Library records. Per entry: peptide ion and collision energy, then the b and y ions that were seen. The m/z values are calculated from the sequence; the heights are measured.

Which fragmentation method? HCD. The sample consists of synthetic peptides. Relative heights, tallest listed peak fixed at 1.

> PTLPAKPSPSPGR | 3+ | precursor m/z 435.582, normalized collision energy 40
(175.12,0.22) y1
(199.11,0.20) b2
(232.14,0.02) y2
(257.14,0.07) y5^2
(329.19,0.14) y3
(349.19,0.03) y7^2
(409.24,0.02) b4
(416.23,0.07) y4
(497.28,0.08) y10^2
(513.28,0.46) y5
(600.31,0.21) y6
(697.36,1.00) y7
(825.46,0.05) y8
(896.49,0.06) y9
(993.55,0.07) y10

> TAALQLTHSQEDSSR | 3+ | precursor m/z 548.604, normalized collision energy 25
(173.09,0.35) b2
(175.12,0.04) y1
(244.13,0.21) b3
(349.18,0.02) y3
(357.21,0.05) b4
(464.21,0.02) y4
(473.20,0.04) y8^2
(523.73,0.10) y9^2
(580.27,0.16) y10^2
(590.80,0.02) b11^2
(593.25,0.04) y5
(644.30,0.40) y11^2
(648.31,0.03) b12^2
(700.84,0.39) y12^2
(736.36,1.00) y13^2
(771.88,0.09) y14^2
(808.34,0.05) y7

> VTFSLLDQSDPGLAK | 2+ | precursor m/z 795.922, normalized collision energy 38
(147.11,0.04) y1
(201.12,0.21) b2
(218.15,0.12) y2
(331.23,0.04) y3
(348.19,0.05) b3
(388.26,0.05) y4
(435.22,0.04) b4
(485.31,1.00) y5
(548.31,0.01) b5
(600.34,0.03) y6
(661.39,0.01) b6
(687.37,0.04) y7
(776.42,0.01) b7
(815.43,0.03) y8
(930.45,0.09) y9
(1043.54,0.06) y10
(1156.62,0.02) y11
(1243.65,0.02) y12
(1390.72,0.01) y13

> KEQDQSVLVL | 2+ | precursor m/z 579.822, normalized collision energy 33
(132.10,0.18) y1
(231.17,0.34) y2
(258.14,0.02) b2
(315.15,0.02) b5^2
(344.25,0.02) y3
(358.66,0.07) b6^2
(386.20,0.03) b3
(408.20,0.02) b7^2
(464.74,0.01) b8^2
(501.23,0.06) b4
(629.29,0.10) b5
(716.32,0.33) b6
(815.39,1.00) b7
(928.47,0.94) b8
(1027.54,0.11) b9